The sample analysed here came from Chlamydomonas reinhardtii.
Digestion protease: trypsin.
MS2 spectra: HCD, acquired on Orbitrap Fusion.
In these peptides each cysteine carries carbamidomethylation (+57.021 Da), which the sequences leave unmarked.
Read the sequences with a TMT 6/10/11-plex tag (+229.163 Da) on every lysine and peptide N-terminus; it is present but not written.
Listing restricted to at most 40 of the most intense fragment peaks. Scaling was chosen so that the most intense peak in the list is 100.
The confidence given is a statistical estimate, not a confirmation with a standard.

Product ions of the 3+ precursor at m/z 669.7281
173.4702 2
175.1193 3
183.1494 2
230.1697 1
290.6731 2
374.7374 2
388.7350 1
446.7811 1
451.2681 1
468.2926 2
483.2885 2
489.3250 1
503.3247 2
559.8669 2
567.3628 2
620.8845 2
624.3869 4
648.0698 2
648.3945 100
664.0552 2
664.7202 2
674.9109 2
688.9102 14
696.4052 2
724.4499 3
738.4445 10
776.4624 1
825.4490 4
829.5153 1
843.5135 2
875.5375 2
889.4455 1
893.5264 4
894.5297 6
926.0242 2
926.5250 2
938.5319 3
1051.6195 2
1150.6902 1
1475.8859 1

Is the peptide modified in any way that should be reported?
Yes, the peptide is modified: oxidation on M15.

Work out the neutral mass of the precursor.
Result 2006.162 Da; calc: (m/z − 1.00728) × 3.

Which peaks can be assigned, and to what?
175.1193 [y1] | 230.1697 [cleaved tag] | 290.6731 [b4-17(2+)] | 388.7350 [b6-17(2+)] | 446.7811 [b7(2+)] | 468.2926 [y4-64] | 483.2885 [b3-17] | 503.3247 [b8(2+)] | 559.8669 [b9(2+)] | 567.3628 [y5-64] | 624.3869 [b10(2+)] | 648.3945 [parent-64(3+)] | 664.0552 [parent-17(3+)] | 688.9102 [b11(2+)] | 696.4052 [y6-64] | 738.4445 [b12(2+)] | 776.4624 [b6-17] | 825.4490 [y7-64] | 843.5135 [b14(2+)] | 875.5375 [b7-17] | 889.4455 [y7] | 938.5319 [y8-64] | 1051.6195 [y9-64] | 1150.6902 [y10-64] | 1475.8859 [b12]

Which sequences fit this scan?
GGRPPVVLLEEVPIM(ox)R
Confidence: very strong, 99%

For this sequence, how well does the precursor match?
From the calculated m/z, 669.7256, an error of +3.7 ppm follows.